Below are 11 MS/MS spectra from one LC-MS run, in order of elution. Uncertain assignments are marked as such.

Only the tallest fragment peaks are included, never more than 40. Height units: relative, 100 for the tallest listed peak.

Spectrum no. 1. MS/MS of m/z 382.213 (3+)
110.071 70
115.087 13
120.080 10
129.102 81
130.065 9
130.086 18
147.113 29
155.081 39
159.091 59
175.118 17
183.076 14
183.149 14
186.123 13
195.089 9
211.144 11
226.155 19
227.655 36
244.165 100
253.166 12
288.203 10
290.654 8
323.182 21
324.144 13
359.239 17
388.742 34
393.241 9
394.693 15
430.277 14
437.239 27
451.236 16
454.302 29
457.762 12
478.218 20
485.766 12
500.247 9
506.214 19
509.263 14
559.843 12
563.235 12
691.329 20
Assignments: H immonium at 110.071, y1-H2O at 129.102, y1-NH3 at 130.086, y1 at 147.113, a2 at 155.081, W immonium at 159.091, b2 at 183.076, internal-PL-CO at 183.149, internal-GK at 186.123, internal-HG at 195.089, internal-PL at 211.144, y2-H2O at 226.155, y4²⁺ at 227.655, y2 at 244.165, internal-HGK at 323.182, internal-WH at 324.144, y7²⁺ at 388.742, b7²⁺ at 394.693, b8²⁺ at 451.236, y4 at 454.302, a4 at 478.218, b4 at 506.214, internal-WHGK at 509.263, b5 at 563.235, b6 at 691.329
Call: [Glu->pyro-Glu]-EAWHGKPLPK 75%

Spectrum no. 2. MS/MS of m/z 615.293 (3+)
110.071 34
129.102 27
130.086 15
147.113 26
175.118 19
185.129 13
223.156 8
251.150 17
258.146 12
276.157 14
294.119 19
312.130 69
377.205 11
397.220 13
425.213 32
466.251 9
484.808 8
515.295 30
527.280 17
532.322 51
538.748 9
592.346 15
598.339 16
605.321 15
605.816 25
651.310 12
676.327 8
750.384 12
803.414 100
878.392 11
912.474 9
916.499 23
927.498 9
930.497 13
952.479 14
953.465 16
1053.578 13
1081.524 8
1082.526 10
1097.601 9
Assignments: H immonium at 110.071, y1-H2O at 129.102, y1-NH3 at 130.086, y1 at 147.113, y2-NH3 at 258.146, y10²⁺ at 538.748, b6-H2O at 651.310, y6 at 676.327, b7-H2O at 750.384, y8 at 878.392
Call: THTEVTVPTSN[Deamidated]GDQTQK 55% or THTEVTVPTSNGDQTQ[Deamidated]K 30%
Positional isomers that this scan does not fully resolve.

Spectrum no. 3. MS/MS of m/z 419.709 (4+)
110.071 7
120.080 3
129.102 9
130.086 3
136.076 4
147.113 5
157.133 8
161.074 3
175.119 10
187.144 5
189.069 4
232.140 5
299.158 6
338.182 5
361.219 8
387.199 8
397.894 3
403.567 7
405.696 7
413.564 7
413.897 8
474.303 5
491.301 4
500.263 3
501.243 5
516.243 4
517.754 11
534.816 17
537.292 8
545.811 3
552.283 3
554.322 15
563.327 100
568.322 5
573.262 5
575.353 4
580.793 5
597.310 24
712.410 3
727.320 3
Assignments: Y immonium at 136.076, y1 at 175.119, y2 at 232.140, b3 at 387.199, y7²⁺ at 405.696, b14³⁺ at 501.243, b4 at 516.243, y10²⁺ at 552.283, b5 at 573.262, y11²⁺ at 580.793
Call: RTEEGPT[Dehydrated]LSYGRDGR 35%

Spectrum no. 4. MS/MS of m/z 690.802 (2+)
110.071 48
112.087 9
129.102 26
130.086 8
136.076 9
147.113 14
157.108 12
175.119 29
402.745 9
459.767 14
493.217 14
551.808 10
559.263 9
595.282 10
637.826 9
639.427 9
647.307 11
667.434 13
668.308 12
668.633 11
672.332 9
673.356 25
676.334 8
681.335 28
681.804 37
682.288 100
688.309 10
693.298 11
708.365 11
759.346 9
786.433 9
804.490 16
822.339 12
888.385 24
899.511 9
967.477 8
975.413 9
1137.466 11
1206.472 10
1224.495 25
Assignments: R-NH3 immonium at 112.087, y1-H2O at 157.108, y1 at 175.119, y4 at 493.217, b4 at 559.263, parent-H2O²⁺ at 681.804, parent-NH3²⁺ at 682.288, b5 at 688.309, y6 at 693.298, b6 at 759.346, y7 at 822.339, b7 at 888.385, b8 at 975.413, y9 at 1137.466, b10 at 1206.472, y10 at 1224.495
Call: RSWEEAESQCR 99%
Chemical formula: C55H85N19O21S

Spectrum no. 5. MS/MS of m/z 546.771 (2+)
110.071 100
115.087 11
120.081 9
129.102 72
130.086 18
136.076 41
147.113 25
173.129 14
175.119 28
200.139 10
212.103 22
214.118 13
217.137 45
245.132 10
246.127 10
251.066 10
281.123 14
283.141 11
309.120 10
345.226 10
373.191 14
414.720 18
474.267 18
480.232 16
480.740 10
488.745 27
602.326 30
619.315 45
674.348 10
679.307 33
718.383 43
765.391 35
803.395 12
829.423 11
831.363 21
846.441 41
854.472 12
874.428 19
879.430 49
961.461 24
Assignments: y1-H2O at 129.102, y1-NH3 at 130.086, y1 at 147.113, b2 at 214.118, y5-NH3²⁺ at 281.123, b3-H2O at 283.141, y6 at 679.307, y8 at 879.430
Call: VNSITVDNCK 65%

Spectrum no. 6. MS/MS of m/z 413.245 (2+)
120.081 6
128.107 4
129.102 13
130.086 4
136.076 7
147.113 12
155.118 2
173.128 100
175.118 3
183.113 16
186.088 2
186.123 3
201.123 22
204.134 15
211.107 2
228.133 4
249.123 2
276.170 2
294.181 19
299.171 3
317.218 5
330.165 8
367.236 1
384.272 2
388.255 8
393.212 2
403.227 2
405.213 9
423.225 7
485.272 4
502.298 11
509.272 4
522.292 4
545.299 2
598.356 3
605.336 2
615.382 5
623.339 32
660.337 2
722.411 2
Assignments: y1-H2O at 129.102, y1-NH3 at 130.086, y1 at 147.113, a2 at 183.113, y2-H2O at 186.123, y2 at 204.134, b2 at 211.107, internal-LNA at 299.171, y3 at 317.218, y4 at 388.255, y5-NH3 at 485.272, y5 at 502.298, b5 at 509.272, y6-NH3 at 598.356, y6 at 615.382
Call: [Glu->pyro-Glu]-EVLNALGK 75%

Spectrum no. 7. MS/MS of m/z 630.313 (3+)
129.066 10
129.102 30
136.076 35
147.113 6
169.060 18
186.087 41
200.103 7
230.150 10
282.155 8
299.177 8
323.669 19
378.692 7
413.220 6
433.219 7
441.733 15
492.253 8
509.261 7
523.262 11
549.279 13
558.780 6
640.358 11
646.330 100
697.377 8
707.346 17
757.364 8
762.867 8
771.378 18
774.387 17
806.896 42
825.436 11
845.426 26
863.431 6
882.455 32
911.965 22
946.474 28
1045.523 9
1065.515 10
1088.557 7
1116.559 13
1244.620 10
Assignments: y1-H2O at 129.102, y1 at 147.113, b2-NH3 at 169.060, b2 at 186.087, y10²⁺ at 523.262, y11²⁺ at 558.780, y14-NH3²⁺ at 707.346, y10 at 1045.523, y11 at 1116.559, y12 at 1244.620
Call: GQGAGSVSQANGVAIDPTMK selected as M+1 75%

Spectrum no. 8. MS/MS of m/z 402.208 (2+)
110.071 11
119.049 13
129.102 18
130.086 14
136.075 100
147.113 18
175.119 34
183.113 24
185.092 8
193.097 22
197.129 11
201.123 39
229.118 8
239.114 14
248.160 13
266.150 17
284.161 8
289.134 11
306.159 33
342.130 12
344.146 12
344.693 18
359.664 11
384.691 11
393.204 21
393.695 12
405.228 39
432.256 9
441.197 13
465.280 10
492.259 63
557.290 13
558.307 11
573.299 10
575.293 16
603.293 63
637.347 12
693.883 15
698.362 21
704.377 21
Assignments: y1 at 175.119, a2 at 201.123, b2 at 229.118, a3 at 284.161, y2-NH3 at 289.134, y2 at 306.159, y6²⁺ at 344.693, parent-H2O²⁺ at 393.204, parent-NH3²⁺ at 393.695, y3 at 405.228, y4 at 492.259, y5-H2O at 557.290, y5 at 575.293
Call: DLT[Dehydrated]SVMR 90%
Chemical formula: C33H58N10O11S

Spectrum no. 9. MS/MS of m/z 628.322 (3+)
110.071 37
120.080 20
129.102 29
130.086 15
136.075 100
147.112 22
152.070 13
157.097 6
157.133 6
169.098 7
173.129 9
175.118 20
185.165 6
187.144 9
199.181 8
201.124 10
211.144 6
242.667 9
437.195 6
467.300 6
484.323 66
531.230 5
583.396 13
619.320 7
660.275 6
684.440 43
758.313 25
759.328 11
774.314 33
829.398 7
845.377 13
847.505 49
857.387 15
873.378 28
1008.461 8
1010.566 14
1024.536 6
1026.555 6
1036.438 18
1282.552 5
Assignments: Y immonium at 136.075, internal-TV-CO at 173.129, y1 at 175.118, internal-TV at 201.124, internal-PL at 211.144, y4²⁺ at 242.667, b7²⁺ at 437.195, y4-NH3 at 467.300, y4 at 484.323, b4 at 531.230, y5 at 583.396, b5 at 660.275, y6 at 684.440, b6 at 774.314, y7 at 847.505, b7 at 873.378, y8 at 1010.566, b8 at 1036.438, b10-H2O at 1282.552
Call: RGW[Oxidation]DENVYYTVPLVR 70%

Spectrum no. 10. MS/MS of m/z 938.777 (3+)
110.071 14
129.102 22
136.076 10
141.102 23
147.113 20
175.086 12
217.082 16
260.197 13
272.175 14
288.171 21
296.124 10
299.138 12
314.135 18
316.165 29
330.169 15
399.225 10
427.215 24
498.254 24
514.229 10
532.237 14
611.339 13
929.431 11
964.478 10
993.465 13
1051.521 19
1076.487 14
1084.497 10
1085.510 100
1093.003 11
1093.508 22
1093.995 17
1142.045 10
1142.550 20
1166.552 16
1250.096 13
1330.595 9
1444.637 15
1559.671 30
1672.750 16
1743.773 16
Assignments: y1-H2O at 129.102, Y immonium at 136.076, y1 at 147.113, internal-SE at 217.082, y2 at 260.197, a2 at 288.171, internal-PSE-H2O at 296.124, internal-PSE at 314.135, b2 at 316.165, internal-SEIP at 427.215, internal-PSEIA at 498.254, b4-H2O at 514.229, b4 at 532.237, internal-PSEIAI at 611.339, y9 at 964.478, y18²⁺ at 993.465, y10 at 1051.521, y20-H2O²⁺ at 1076.487, y20²⁺ at 1085.510, y21²⁺ at 1142.045, y21²⁺+i at 1142.550, y11 at 1166.552, y23²⁺ at 1250.096, y13 at 1444.637, y14 at 1559.671, y15 at 1672.750, y16 at 1743.773
Call: LW[Oxidation]SEIPSEIAIDDYDSSGTSKDEIK 75%

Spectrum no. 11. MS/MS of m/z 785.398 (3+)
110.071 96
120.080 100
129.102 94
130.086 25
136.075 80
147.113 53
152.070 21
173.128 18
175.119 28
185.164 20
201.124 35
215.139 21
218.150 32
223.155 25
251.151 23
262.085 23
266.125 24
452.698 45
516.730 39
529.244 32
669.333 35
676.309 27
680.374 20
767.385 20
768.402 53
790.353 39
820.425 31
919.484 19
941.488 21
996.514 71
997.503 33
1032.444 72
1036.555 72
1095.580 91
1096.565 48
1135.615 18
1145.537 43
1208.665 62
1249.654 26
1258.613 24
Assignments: H immonium at 110.071, F immonium at 120.080, y1-H2O at 129.102, y1-NH3 at 130.086, Y immonium at 136.075, y1 at 147.113, a2 at 223.155, b2 at 251.151, internal-QH at 266.125, b7²⁺ at 452.698, b8²⁺ at 516.730, b4 at 529.244, y5 at 669.333, b5 at 676.309, y6 at 768.402, b6 at 790.353, y8 at 996.514, b8 at 1032.444, y9 at 1095.580, b9 at 1145.537, y10 at 1208.665, b10 at 1258.613
Call: HIDYFNNQIIVDLVEQQHK selected as M+1 90%
Chemical formula: C106H161N29O32

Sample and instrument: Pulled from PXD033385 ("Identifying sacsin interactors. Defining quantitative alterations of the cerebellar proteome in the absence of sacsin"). The study's record names Homo sapiens and Mus musculus. Sample details: strain: C57BL/6; material: cerebellum; genotype: wild type; extract: whole tissue lysate (8 M urea); method: Orbitrap Exploris 480. Digest: trypsin. Fragmentation was carried out by HCD.